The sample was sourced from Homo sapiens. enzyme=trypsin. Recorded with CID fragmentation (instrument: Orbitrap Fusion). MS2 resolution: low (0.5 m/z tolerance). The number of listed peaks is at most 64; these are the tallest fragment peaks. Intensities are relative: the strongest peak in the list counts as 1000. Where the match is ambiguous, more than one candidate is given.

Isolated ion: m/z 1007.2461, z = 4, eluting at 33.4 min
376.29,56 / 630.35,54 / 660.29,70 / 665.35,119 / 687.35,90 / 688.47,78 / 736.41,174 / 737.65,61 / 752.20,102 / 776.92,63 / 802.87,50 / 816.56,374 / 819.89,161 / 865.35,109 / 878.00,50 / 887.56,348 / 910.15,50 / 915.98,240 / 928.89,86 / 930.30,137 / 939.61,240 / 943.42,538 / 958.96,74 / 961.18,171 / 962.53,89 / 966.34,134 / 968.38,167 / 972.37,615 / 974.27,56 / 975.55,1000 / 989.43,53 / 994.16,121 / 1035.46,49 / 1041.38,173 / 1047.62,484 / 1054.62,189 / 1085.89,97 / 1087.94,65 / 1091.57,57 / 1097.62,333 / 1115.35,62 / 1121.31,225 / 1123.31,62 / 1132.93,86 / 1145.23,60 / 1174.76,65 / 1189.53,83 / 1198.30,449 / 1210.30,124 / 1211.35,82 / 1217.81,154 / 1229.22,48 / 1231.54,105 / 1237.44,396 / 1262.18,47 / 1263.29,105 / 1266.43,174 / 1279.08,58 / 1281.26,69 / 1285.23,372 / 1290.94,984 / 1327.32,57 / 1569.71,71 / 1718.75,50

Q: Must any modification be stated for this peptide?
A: Yep: a TMT 6/10/11-plex tag on the N-terminus, a TMT 6/10/11-plex tag on K10, a TMT 6/10/11-plex tag on K14, carbamidomethylation on C26 and a TMT 6/10/11-plex tag on K28.

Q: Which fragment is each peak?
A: y1 at 376.29 | y3 at 665.35 | y4 at 736.41 | y5 at 865.35 | y8 at 1210.30 | y12 at 1569.71 | y17 2+ at 1198.30 | y19 3+ at 961.18 | y21 3+ at 1047.62 | y24 3+ at 1132.93 | y27 3+ at 1237.44 | b4 at 630.35 | b7 at 887.56 | b10 2+ at 752.20 | b11 2+ at 816.56 | b13 2+ at 928.89 | b16 2+ at 1229.22 | b16 3+ at 819.89 | b18 3+ at 878.00 | b19 3+ at 915.98 | b20 3+ at 939.61 | b23 3+ at 1054.62 | b24 3+ at 1097.62 | b25 3+ at 1121.31 | b26 3+ at 1174.76 | b27 3+ at 1217.81 | y15 2+ or y22 3+ at 1085.89 | y17-NH3 2+ or y17-H2O 2+ at 1189.53 | y8 isotope at 1211.35

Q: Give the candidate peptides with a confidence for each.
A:
1. (tmt)-SPSEAADEEK(tmt)EPQK(tmt)NESSNASEEEAC(cam)EK(tmt)	99%

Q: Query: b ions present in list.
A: b4, b7, b10, b11, b13, b16, b18, b19, b20, b23, b24, b25, b26 and b27.

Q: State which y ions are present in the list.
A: y1, y3, y4, y5, y8, y12, y17, y19, y21, y24 and y27.

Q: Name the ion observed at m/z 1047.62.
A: You are looking at y21 3+ at m/z 1047.62, which corresponds to the last 21 residues (EEKEPQKNESSNASEEEACEK), charge 3+.

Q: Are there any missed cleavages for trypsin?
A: Count: 2. Location: after K10 and K14.